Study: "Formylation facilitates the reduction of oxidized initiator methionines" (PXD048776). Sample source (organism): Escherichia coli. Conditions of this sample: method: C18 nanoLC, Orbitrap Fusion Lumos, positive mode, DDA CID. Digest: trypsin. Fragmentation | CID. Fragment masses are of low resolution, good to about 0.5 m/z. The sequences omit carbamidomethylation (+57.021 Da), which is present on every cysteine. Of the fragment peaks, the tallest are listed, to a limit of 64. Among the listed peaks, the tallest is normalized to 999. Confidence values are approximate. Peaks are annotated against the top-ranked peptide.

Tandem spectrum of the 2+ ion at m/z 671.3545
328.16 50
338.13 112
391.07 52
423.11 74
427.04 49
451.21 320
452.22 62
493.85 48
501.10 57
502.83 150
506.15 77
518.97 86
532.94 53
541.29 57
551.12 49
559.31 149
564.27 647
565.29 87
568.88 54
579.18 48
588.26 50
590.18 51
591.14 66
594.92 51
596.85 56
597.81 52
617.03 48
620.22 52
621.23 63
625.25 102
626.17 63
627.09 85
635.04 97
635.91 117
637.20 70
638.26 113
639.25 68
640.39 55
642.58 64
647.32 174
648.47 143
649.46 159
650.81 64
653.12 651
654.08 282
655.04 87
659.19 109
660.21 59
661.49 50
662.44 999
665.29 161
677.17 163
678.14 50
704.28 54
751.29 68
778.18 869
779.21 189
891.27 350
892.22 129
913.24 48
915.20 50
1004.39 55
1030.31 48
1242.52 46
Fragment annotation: 662.44 prec-H2O++; 778.18 y7; 564.27 b5; 891.27 y8; 451.21 b4; 779.21 y7 iso1; 647.32 b6-H2O; 677.17 y6; 665.29 b6; 502.83 y9++; 559.31 y10++; 892.22 y8 iso1; 338.13 b3; 659.19 y6-H2O; 565.29 b5 iso1; 506.15 y4; 423.11 a4; 452.22 b4 iso1; 1004.39 y9; 704.28 b7-H2O; 620.22 y5; 391.07 y3; 678.14 y6 iso1
Proposed peptide: (pyro)-QIILLTGNDSER (0.99)
Elemental formula: C57H96N16O21
Error: +0.6 ppm
Neutral mass: 1340.694 Da
Residues whose order the peaks leave open: Q1-I2, S10-R12